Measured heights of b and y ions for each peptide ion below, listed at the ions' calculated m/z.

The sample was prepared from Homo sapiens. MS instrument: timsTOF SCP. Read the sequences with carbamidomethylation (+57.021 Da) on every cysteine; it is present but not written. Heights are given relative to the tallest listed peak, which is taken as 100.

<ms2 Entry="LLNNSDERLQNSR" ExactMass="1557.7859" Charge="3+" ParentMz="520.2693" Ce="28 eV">
<masses>227.175 262.151 376.194 451.744 504.252 509.257 552.773 609.795 617.337 666.816 723.358</masses>
<heights>24 55 12 52 44 100 45 71 51 60 90</heights>
<ion>"b2" "y2" "y3" "y7^2" "y4" "y8^2" "y9^2" "y10^2" "y5" "y11^2" "y12^2"</ion>
</ms2>

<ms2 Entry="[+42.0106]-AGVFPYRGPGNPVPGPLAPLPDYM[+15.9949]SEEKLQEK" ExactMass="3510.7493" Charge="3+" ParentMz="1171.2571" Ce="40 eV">
<masses>517.298 645.393 756.848 774.436 903.478 1158.569</masses>
<heights>81 64 88 78 100 17</heights>
<ion>"y4" "y5" "y12^2" "y6" "y7" "b11"</ion>
</ms2>

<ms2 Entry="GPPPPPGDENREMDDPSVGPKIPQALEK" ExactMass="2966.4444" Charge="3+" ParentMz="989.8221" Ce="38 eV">
<masses>349.187 460.277 600.314 682.401 685.388 745.322 844.384 1062.541 1080.641</masses>
<heights>14 35 45 35 83 100 56 18 15</heights>
<ion>"b4" "y4" "b7" "y13^2" "y6" "b14^2" "b9" "y19^2" "y10"</ion>
</ms2>

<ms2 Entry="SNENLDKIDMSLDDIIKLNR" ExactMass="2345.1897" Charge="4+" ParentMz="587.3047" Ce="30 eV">
<masses>322.216 331.125 402.246 436.272 445.168 493.785 530.341 550.327 593.843 643.425 659.363 673.279 716.877 756.509 773.419 801.374 1360.641</masses>
<heights>81 38 26 59 69 46 36 79 58 47 71 29 100 53 59 91 17</heights>
<ion>"y5^2" "b3" "y3" "y7^2" "b4" "y8^2" "y4" "y9^2" "y10^2" "y5" "y11^2" "b6" "y12^2" "y6" "y13^2" "b7" "b12"</ion>
</ms2>

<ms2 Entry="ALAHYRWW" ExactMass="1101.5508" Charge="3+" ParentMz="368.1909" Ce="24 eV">
<masses>391.176 424.204 547.278 556.288 710.341</masses>
<heights>46 52 18 47 100</heights>
<ion>"y2" "y5^2" "y3" "b5" "y4"</ion>
</ms2>

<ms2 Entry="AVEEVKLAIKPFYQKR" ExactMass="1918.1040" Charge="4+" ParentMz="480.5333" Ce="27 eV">
<masses>300.155 303.214 385.226 419.732 420.745 483.780 541.334 575.840 594.336 632.382 663.395 696.430 741.404 810.485 838.457 966.552</masses>
<heights>61 81 8 83 80 40 61 25 56 25 64 48 38 10 100 91</heights>
<ion>"b3" "y2" "b7^2" "y6^2" "b8^2" "y7^2" "b10^2" "y9^2" "y4" "y10^2" "b12^2" "y11^2" "y5" "y13^2" "y6" "y7"</ion>
</ms2>

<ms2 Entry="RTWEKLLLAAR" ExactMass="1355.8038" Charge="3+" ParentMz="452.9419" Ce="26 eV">
<masses>317.193 351.190 407.732 430.277 444.235 464.274 543.361 573.278 656.445 701.373</masses>
<heights>55 65 69 93 25 76 43 72 69 100</heights>
<ion>"y3" "b5^2" "b6^2" "y4" "b3" "b7^2" "y5" "b4" "y6" "b5"</ion>
</ms2>

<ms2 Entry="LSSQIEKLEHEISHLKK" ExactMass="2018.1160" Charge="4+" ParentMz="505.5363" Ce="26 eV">
<masses>275.208 388.292 416.214 496.288 525.351 612.383 681.399 725.467 745.920 854.509 866.491</masses>
<heights>64 100 29 82 20 21 51 53 62 54 53</heights>
<ion>"y2" "y3" "b4" "y8^2" "y4" "y5" "y11^2" "y6" "y12^2" "y7" "y14^2"</ion>
</ms2>